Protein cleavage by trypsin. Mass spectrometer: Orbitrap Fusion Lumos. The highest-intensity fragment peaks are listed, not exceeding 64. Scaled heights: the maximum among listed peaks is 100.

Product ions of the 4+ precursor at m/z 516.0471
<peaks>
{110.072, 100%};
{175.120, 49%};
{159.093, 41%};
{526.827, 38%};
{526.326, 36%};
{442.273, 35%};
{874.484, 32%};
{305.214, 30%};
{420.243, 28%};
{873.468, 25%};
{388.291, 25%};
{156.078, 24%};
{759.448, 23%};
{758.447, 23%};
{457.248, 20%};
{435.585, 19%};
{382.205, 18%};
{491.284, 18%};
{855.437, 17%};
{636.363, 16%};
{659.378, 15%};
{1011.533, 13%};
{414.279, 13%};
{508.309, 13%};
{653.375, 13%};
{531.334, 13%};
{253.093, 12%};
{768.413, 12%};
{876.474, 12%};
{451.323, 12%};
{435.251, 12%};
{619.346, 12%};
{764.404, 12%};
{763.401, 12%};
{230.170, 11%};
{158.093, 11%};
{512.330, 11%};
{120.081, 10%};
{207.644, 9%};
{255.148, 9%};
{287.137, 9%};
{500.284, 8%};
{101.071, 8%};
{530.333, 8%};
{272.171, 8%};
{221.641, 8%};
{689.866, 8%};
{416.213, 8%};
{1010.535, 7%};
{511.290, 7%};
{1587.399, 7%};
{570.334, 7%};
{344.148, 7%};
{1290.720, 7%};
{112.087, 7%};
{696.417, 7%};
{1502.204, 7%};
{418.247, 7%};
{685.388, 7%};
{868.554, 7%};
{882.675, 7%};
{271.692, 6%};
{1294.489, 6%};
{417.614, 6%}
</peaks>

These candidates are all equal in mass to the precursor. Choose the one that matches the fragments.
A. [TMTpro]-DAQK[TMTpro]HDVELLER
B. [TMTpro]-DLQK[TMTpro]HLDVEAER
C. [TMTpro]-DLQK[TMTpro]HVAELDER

It's A: [TMTpro]-DAQK[TMTpro]HDVELLER. Ion matches (b and y): 12 for A, 3 for B and 3 for C.

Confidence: confident
Identified fragments: {"y1 +R": 175.12, "y4 +LLE": 530.33, "y5 +E": 659.38, "y6 +V": 758.45, "y7 +D": 873.47, "y8 +H": 1010.54, "b1 +[TMTpro]-D": 420.24, "b2 +A": 491.28, "b3 +Q": 619.35, "b4^2 +K[TMTpro]": 526.33, "b6^3 +HD": 435.25, "b8^3 +VE": 511.29, "y1-NH3": 158.09, "y2-NH3": 287.14, "y4-H2O": 512.33, "int DVE": 344.15, "immonium Q": 101.07, "immonium H": 110.07, "immonium R-NH3": 112.09, "cleaved tag": 305.21, "b4^2 13C": 526.83}